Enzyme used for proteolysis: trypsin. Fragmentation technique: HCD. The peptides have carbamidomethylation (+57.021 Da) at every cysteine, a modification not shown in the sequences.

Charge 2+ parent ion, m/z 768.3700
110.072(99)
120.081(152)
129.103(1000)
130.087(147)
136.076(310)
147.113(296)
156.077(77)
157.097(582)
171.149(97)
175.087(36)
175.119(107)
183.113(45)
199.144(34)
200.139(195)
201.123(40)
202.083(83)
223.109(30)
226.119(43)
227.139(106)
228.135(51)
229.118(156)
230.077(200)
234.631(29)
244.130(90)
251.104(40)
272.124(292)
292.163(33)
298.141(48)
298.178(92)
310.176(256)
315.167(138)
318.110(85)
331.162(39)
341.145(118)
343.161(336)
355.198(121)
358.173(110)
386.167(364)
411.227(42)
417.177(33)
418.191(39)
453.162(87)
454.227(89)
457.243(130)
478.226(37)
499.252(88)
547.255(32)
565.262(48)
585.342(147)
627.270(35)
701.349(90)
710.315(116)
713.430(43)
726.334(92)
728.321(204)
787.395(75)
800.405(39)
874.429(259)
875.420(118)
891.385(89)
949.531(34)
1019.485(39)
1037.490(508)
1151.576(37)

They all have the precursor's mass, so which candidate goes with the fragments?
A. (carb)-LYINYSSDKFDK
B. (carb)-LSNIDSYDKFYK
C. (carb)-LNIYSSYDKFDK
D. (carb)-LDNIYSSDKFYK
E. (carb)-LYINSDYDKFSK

D = (carb)-LDNIYSSDKFYK.

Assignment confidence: firm, 99%
Ions assigned:
- 147.113: y1
- 310.176: y2
- 457.243: y3
- 585.342: y4
- 787.395: y6
- 874.429: y7
- 1037.490: y8
- 157.097: b1
- 272.124: b2
- 386.167: b3
- 499.252: b4
- 130.087: y1-NH3
- 292.163: y2-H2O
- 1019.485: y8-H2O
- 129.103: a1
- 244.130: a2
- 358.173: a3
- 200.139: int(NI-CO)
- 202.083: int(DN-CO)
- 223.109: int(YS-CO)
- 228.135: int(NI)
- 230.077: int(DN)
- 251.104: int(YS)
- 331.162: int(SDK)
- 343.161: int(DNI)
- 418.191: int(SSDK)
- 453.162: int(YSSD)
- 120.081: imm(F)
- 136.076: imm(Y)